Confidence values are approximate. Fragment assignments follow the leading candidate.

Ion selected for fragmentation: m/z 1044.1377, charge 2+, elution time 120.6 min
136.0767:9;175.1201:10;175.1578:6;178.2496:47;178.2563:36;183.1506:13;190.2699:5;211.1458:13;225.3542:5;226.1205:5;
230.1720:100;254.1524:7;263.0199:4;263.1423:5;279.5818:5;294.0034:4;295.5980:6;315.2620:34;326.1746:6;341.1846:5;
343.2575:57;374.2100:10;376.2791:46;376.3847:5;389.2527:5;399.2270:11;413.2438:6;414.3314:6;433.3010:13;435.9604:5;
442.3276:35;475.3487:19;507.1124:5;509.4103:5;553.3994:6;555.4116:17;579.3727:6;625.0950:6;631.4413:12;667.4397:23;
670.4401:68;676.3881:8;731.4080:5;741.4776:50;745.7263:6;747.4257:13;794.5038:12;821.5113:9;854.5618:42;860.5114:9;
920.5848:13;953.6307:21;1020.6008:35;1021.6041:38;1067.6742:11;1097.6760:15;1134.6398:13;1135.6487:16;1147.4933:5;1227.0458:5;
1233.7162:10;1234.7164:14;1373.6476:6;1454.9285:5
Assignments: y1+ +K(tmt) at 376.2791, y2+ +V at 475.3487, y4+ +GV at 631.4413, y5+ +Y at 794.5038, y7+ +PE at 1020.6008, y8+ +N at 1134.6398, y9+ +V at 1233.7162, b1+ +(tmt)-L at 343.2575, b2+ +V at 442.3276, b3+ +L at 555.4116, b4+ +D at 670.4401, b5+ +A at 741.4776, b6+ +L at 854.5618, b7+ +V at 953.6307, b8+ +N at 1067.6742, a1+ at 315.2620, a2+ at 414.3314, int VLDA at 399.2270, int LDAL at 413.2438, imm Y at 136.0767, intact tag at 230.1720, y7+ iso1 at 1021.6041, y8+ iso1 at 1135.6487, y9+ iso1 at 1234.7164
Assignment: (tmt)-LVLDALVNPEYGVVK(tmt) 99%
Modifications: a TMT 6/10/11-plex tag on the N-terminus and a TMT 6/10/11-plex tag on K15 | Formula: C92[13C]8H165N19[15N]2O26 | Precursor mass error: +7.9 ppm | Matched intensity: 65% | Backbone bonds with an ion: 12 of 14 | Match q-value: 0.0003 | Taxon: Desulfitobacterium hafniense | Observed mass: 2086.261 Da | Cleavage: one end was not made by the enzyme | Order not fixed by the main ion series: P9-E10, G12-V13

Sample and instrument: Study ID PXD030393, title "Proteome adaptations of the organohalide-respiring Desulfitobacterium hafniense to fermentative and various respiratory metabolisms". The material is from Desulfitobacterium hafniense DCB-2. The sample: strain: DCB-2; material: cells; extract: OFF-Gel peptide fraction; fraction: 02. Digest: trypsin. Precursors were fragmented using HCD; instrument: Orbitrap Fusion Lumos.